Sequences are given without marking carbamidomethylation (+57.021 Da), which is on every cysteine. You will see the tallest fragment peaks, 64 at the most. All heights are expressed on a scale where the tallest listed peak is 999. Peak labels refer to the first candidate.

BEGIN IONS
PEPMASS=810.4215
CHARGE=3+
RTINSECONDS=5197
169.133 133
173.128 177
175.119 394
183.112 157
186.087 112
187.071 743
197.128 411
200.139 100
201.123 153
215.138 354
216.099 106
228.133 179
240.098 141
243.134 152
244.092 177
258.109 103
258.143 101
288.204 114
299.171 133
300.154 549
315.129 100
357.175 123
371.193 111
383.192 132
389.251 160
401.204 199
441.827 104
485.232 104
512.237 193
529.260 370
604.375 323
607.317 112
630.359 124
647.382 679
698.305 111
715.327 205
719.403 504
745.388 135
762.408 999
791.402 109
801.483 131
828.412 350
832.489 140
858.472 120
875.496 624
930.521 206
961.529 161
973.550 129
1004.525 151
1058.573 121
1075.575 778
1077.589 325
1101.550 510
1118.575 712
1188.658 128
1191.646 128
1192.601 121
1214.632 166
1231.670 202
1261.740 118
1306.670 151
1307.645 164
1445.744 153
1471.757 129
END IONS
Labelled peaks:
- y1, 175.119
- y2, 288.204
- y3, 389.251
- y5, 647.382
- y6, 762.408
- y7, 875.496
- y8, 1004.525
- y9, 1118.575
- y10, 1231.670
- b2, 187.071
- b3, 300.154
- b4, 401.204
- b7, 715.327
- b8, 828.412
- y5-NH3, 630.359
- y6-NH3, 745.388
- y7-NH3, 858.472
- y9-NH3, 1101.550
- y10-NH3, 1214.632
- y12-NH3, 1471.757
- b4-H2O, 383.192
- b5-H2O, 512.237
- b7-NH3, 698.305
- internal-AN, 186.087
- internal-LT-H2O, 197.128
- internal-NI-CO, 200.139
- internal-LT, 215.138
- internal-NE-CO, 216.099
- internal-NI, 228.133
- internal-EQ-H2O, 240.098
- internal-IE, 243.134
- internal-NE, 244.092
- internal-EQ, 258.109
- internal-ANI, 299.171
- internal-EAN, 315.129
- internal-INE, 357.175
- internal-IEQ, 371.193
- internal-EQIN, 485.232
ID: DALTEANIIEQINEIDSK[Carbamyl]TIR
Reliability: high, 90%
Elemental formula: C102H173N29O39
Calculated monoisotopic mass: 2428.2445 Da
Error: -0.8 ppm
Bond coverage: 14 of 20
Organism: Dreissena polymorpha
Precursor neutral mass: 2428.243 Da
Residues the ladder does not order: D1-A2, E5-N7, I9-Q11, S17-K18

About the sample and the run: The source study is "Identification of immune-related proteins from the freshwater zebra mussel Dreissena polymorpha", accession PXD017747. The analysed material came from Dreissena polymorpha. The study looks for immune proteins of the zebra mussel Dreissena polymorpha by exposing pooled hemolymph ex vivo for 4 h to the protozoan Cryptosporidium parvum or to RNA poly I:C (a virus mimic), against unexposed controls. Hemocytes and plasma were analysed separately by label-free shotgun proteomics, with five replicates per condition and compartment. Digestion was done with trypsin. Spectra from Q Exactive HF.